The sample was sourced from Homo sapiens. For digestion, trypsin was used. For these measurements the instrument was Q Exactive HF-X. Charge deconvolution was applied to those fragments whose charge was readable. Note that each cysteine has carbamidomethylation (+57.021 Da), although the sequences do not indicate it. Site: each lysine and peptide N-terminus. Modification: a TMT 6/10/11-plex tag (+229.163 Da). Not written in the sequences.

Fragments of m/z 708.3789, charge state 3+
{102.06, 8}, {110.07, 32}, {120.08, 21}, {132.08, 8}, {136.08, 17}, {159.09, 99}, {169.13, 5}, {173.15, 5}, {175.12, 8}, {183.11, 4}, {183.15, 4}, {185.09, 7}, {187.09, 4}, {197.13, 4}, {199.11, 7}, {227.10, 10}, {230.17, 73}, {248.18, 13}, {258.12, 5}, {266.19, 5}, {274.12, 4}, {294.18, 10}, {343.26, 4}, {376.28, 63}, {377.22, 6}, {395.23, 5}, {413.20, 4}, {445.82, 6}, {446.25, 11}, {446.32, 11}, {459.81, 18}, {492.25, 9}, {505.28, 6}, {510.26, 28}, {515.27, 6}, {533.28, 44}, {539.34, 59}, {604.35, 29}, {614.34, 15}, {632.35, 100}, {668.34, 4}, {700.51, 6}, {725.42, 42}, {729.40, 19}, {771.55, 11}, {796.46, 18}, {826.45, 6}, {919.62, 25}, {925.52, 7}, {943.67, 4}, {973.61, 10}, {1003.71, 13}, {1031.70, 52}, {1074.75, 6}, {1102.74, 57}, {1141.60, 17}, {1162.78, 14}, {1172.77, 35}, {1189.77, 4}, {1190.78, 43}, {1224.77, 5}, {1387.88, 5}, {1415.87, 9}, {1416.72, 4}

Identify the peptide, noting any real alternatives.
SESVPPVTDWAWYK, 0.99

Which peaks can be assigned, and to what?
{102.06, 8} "E immonium", {110.07, 32} "?", {120.08, 21} "?", {132.08, 8} "?", {136.08, 17} "Y immonium", {159.09, 99} "W immonium", {169.13, 5} "internal VP-28", {173.15, 5} "?", {175.12, 8} "?", {183.11, 4} "?", {183.15, 4} "?", {185.09, 7} "?", {187.09, 4} "?", {197.13, 4} "internal VP", {199.11, 7} "?", {227.10, 10} "?", {230.17, 73} "whole tag", {248.18, 13} "?", {258.12, 5} "internal WA", {266.19, 5} "?", {274.12, 4} "?", {294.18, 10} "internal VPP", {343.26, 4} "?", {376.28, 63} "y1", {377.22, 6} "?", {395.23, 5} "internal PPVT", {413.20, 4} "internal ESVP", {445.82, 6} "?", {446.25, 11} "b2", {446.32, 11} "?", {459.81, 18} "?", {492.25, 9} "?", {505.28, 6} "a3", {510.26, 28} "internal PPVTD", {515.27, 6} "b3-18", {533.28, 44} "b3", {539.34, 59} "y2", {604.35, 29} "a4", {614.34, 15} "b4-18", {632.35, 100} "b4", {668.34, 4} "?", {700.51, 6} "?", {725.42, 42} "y3", {729.40, 19} "b5", {771.55, 11} "?", {796.46, 18} "y4", {826.45, 6} "b6", {919.62, 25} "?", {925.52, 7} "b7", {943.67, 4} "?", {973.61, 10} "?", {1003.71, 13} "?", {1031.70, 52} "?", {1074.75, 6} "?", {1102.74, 57} "?", {1141.60, 17} "b9", {1162.78, 14} "?", {1172.77, 35} "?", {1189.77, 4} "?", {1190.78, 43} "?", {1224.77, 5} "?", {1387.88, 5} "?", {1415.87, 9} "?", {1416.72, 4} "?"

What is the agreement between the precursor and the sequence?
Taking 708.3786 as the calculated m/z, the error equals +0.4 ppm.

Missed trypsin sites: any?
None.

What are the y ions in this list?
y1, y2, y3 and y4.

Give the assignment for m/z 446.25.
mz=446.25; ion=b2; description=the first 2 residues (SE), charge 1+